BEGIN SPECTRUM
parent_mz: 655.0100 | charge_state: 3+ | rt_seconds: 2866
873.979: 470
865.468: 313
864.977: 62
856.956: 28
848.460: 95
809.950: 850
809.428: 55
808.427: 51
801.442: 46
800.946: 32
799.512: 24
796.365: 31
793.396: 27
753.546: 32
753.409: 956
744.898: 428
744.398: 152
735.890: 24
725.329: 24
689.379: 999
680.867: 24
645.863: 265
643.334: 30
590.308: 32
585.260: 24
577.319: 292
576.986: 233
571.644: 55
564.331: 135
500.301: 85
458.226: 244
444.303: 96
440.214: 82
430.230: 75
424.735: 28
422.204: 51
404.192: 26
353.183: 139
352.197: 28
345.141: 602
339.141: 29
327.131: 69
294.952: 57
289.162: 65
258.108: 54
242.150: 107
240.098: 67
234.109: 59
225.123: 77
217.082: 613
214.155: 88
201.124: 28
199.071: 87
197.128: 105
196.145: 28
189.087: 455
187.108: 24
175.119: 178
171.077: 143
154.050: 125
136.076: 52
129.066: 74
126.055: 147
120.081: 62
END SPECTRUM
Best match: SEQLQSYQAEIIELRR
Confidence: 90%
Other contenders: none close
Order not shown by the fragments: S1-E2, A9-E10, I11-E13, L14-R15
Fragment assignments: 136.076 -> Y immonium, 175.119 -> y1+, 189.087 -> a2+, 199.071 -> b2-H2O+, 214.155 -> internal QL-CO, 217.082 -> b2+, 240.098 -> internal EQ-H2O, 242.150 -> internal QL, 258.108 -> internal EQ, 327.131 -> b3-H2O+, 345.141 -> b3+, 430.230 -> a4+, 440.214 -> b4-H2O+, 444.303 -> y3+, 458.226 -> b4+, 500.301 -> y8++, 564.331 -> y9++, 645.863 -> y10++, 680.867 -> y11-NH3++, 689.379 -> y11++, 744.398 -> y12-H2O++, 744.898 -> y12-NH3++, 753.409 -> y12++, 799.512 -> y6+, 800.946 -> y13-H2O++, 801.442 -> y13-NH3++, 809.950 -> y13++, 864.977 -> y14-H2O++, 865.468 -> y14-NH3++, 873.979 -> y14++

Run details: Biological source: Homo sapiens. Method used for fragmentation: HCD.